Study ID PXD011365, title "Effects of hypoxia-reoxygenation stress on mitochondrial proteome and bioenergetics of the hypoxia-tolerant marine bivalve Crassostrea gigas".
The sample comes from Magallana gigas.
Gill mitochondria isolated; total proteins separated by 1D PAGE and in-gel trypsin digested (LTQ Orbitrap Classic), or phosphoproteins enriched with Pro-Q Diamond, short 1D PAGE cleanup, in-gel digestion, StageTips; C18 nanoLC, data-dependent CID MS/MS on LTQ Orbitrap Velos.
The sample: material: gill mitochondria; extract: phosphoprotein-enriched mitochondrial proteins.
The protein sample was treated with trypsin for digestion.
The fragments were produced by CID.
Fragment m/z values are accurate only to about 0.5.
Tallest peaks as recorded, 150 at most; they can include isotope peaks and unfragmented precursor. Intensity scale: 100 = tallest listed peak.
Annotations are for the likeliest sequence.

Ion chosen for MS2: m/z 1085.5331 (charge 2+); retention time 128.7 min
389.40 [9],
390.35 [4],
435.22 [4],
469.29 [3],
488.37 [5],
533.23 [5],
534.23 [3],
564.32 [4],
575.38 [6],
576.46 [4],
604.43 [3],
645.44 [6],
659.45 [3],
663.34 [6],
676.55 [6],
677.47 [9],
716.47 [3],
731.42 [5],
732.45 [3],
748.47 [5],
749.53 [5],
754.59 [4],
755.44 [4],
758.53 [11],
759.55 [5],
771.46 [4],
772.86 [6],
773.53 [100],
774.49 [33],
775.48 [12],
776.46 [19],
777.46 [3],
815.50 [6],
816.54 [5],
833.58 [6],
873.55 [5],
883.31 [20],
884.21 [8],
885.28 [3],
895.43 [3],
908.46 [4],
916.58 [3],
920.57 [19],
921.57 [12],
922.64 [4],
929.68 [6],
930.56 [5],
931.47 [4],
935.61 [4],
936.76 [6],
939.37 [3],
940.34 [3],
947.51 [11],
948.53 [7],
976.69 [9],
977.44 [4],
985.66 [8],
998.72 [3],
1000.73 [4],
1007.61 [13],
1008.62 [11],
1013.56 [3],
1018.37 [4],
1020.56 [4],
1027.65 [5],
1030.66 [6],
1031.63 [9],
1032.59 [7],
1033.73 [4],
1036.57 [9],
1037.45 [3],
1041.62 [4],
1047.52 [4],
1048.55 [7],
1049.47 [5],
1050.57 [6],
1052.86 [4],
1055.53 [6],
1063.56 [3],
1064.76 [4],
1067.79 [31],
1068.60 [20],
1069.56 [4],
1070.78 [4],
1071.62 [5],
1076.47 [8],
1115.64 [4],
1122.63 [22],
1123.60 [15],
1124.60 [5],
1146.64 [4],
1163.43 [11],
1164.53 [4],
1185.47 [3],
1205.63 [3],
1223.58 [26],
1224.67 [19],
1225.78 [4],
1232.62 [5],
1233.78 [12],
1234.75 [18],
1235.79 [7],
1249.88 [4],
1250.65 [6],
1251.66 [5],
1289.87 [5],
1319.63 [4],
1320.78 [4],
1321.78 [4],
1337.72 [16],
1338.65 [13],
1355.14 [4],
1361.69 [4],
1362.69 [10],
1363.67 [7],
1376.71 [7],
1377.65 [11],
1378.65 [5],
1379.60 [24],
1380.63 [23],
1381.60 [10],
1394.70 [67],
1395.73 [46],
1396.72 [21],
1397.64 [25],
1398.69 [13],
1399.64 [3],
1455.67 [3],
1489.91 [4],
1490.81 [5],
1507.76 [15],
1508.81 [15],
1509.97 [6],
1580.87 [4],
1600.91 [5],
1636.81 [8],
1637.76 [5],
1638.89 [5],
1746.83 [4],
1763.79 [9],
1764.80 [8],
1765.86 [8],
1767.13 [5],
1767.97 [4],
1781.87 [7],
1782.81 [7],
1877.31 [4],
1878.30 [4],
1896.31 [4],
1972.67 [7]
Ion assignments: 773.53 [y7] | 1394.70 [y13] | 1395.73 [y13 isotope] | 774.49 [y7 isotope] | 1223.58 [y11] | 1397.64 [b13] | 1379.60 [b13-H2O] | 1122.63 [y10] | 920.57 [y8] | 1224.67 [y11 isotope] | 776.46 [b7] | 1337.72 [y12] | 1123.60 [y10 isotope] | 1508.81 [y14 isotope] | 1507.76 [y14] | 1007.61 [y9] | 1398.69 [b13 isotope] | 1338.65 [y12 isotope] | 921.57 [y8 isotope] | 1377.65 [y13-NH3] | 947.51 [b9] | 1163.43 [b11] | 1008.62 [y9 isotope] | 758.53 [b7-H2O] | 389.40 [y3] | 1763.79 [b17-H2O] | 976.69 [y18-H2O++] | 1765.86 [y16] | 1636.81 [y15] | 1376.71 [y13-H2O] | 948.53 [b9 isotope] | 1781.87 [b17] | 1782.81 [b17 isotope] | 1048.55 [b10] | 575.38 [y5] | 815.50 [b8-H2O] | 663.34 [b6] | 833.58 [b8] | 676.55 [y6] | 1250.65 [b12] | 1251.66 [b12 isotope] | 1378.65 [y13-NH3 isotope] | 748.47 [a7] | 1049.47 [b10 isotope] | 1637.76 [y15 isotope] | 1232.62 [b12-H2O] | 488.37 [y4] | 1490.81 [y14-NH3] | 759.55 [b7-H2O isotope] | 1164.53 [b11 isotope] | 1320.78 [y12-NH3] | 1321.78 [y12-NH3 isotope] | 755.44 [y7-H2O] | 1319.63 [y12-H2O] | 1020.56 [a10] | 1146.64 [b11-NH3] | 1205.63 [y11-H2O] | 777.46 [b7 isotope] | 659.45 [y6-NH3]
Likeliest peptide: VTGFEELGNTDSFPTSVLEK
Posterior probability: 0.99
Lower-ranked matches: none close
Elemental formula: C96H148N22O35; Calculated mass: 2169.0477 Da; Explained intensity: 58%; Neutral mass: 2169.052 Da; Stretches of unproven order: V1-F4, L18-K20